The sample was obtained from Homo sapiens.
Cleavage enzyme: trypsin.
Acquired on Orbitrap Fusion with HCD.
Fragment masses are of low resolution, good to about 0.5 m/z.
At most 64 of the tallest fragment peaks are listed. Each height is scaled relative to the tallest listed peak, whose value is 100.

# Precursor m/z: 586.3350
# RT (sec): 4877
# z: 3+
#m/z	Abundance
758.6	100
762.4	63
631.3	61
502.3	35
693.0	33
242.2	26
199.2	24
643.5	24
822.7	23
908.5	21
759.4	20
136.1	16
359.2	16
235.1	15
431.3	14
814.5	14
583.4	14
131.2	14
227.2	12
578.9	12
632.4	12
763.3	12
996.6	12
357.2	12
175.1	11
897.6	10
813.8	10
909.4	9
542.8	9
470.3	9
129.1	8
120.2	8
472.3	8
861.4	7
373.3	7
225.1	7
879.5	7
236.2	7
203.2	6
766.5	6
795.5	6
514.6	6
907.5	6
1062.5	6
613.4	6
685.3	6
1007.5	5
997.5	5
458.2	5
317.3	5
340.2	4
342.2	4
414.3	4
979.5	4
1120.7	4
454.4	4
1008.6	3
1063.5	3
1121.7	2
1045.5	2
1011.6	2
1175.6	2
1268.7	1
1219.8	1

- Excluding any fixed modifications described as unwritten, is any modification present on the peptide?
  No.

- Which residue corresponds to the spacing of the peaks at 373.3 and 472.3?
  Subtraction gives 99.0, which matches the residue mass of valine (V) (99.1).

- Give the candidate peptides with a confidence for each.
  IQMVEQLFGLGLRPR
ID confidence: 99%

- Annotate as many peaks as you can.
  175.1	y1
458.2	y8^2
578.9	y10^2
643.5	y11^2
693.0	y12^2
758.6	y13^2
822.7	y14^2
242.2	b2
373.3	b3
472.3	b4
225.1	b2-NH3
454.4	b4-H2O
583.4	b5-H2O
120.2	immonium F

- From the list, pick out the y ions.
  y1, y8, y10, y11, y12, y13 and y14.

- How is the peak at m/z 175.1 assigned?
  m/z 175.1: y1, the last residue (R), charge 1+.

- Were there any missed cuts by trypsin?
  None present.